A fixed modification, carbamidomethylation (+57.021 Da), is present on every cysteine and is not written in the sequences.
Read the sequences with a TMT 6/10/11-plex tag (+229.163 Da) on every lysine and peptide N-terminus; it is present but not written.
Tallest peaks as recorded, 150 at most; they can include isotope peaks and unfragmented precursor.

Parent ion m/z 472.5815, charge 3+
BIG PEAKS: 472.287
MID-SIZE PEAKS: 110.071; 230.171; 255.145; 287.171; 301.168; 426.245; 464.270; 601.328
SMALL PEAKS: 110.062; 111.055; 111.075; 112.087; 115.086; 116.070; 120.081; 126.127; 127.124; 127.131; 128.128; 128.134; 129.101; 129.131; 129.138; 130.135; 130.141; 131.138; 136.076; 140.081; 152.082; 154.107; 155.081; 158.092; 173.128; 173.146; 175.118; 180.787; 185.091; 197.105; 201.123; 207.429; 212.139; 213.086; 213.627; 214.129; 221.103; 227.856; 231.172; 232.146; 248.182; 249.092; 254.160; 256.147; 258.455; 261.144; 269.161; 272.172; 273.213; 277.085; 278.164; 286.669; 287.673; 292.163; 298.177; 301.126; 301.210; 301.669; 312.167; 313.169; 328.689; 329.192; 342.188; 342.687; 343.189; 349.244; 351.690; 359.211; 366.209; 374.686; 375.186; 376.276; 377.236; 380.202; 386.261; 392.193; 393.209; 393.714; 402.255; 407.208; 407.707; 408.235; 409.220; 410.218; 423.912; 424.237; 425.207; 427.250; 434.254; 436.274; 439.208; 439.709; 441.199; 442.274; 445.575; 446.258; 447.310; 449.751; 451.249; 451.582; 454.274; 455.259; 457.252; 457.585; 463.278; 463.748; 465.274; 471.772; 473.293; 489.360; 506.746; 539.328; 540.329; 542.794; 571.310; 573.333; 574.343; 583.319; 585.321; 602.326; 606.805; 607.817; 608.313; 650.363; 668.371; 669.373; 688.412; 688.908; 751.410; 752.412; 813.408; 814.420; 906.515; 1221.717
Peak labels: {"110.071": "imm. H", "111.075": "imm. H isotope", "112.087": "imm. R-NH3", "120.081": "imm. F", "126.127": "reporter ion", "127.124": "reporter ion", "127.131": "reporter ion", "128.128": "reporter ion", "128.134": "reporter ion", "129.131": "reporter ion", "129.138": "reporter ion", "130.135": "reporter ion", "130.141": "reporter ion", "131.138": "reporter ion", "155.081": "internal-PG", "158.092": "y1-NH3", "175.118": "y1", "213.627": "y4++", "214.129": "y4++ isotope", "230.171": "tag ion", "231.172": "tag ion isotope", "249.092": "internal-M[Oxidation]E-CO", "254.160": "y2-H2O", "255.145": "y2-NH3", "256.147": "y2-NH3 isotope", "272.172": "y2", "277.085": "internal-M[Oxidation]E", "292.163": "b3-H2O++", "301.168": "b3++", "301.669": "b3++ isotope", "312.167": "y3-NH3", "313.169": "y3-NH3 isotope", "329.192": "y3", "349.244": "a1", "374.686": "b4++", "375.186": "b4++ isotope", "377.236": "b1", "408.235": "y4-H2O", "409.220": "y4-NH3", "426.245": "y4", "427.250": "y4 isotope", "436.274": "a2", "439.208": "b5++", "439.709": "b5++ isotope", "446.258": "b2-H2O", "451.249": "p-CH4SO+++", "451.582": "p-CH4SO+++ isotope", "464.270": "b2", "465.274": "b2 isotope", "539.328": "y5", "540.329": "y5 isotope", "573.333": "a3", "583.319": "b3-H2O", "601.328": "b3", "602.326": "b3 isotope", "650.363": "y6-H2O", "668.371": "y6", "669.373": "y6 isotope", "751.410": "y7-CH4SO", "752.412": "y7-CH4SO isotope", "813.408": "b5-CH4SO"}
Possible identities:
* FSHM[Oxidation]ELPGPR (confidence 0.99)
PTMs: oxidation on M4; Chemical formula: C60[13C]4H99N16[15N]O17S; Mass error: -0.2 ppm; Explained intensity: 58%; Species: Homo sapiens; Measured neutral mass: 1414.723 Da

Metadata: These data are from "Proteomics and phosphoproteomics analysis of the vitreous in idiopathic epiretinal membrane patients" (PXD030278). The analysed material came from Homo sapiens. Sample details: material: vitreous humor. The protease used was trypsin. Acquisition: HCD on Orbitrap Exploris 480.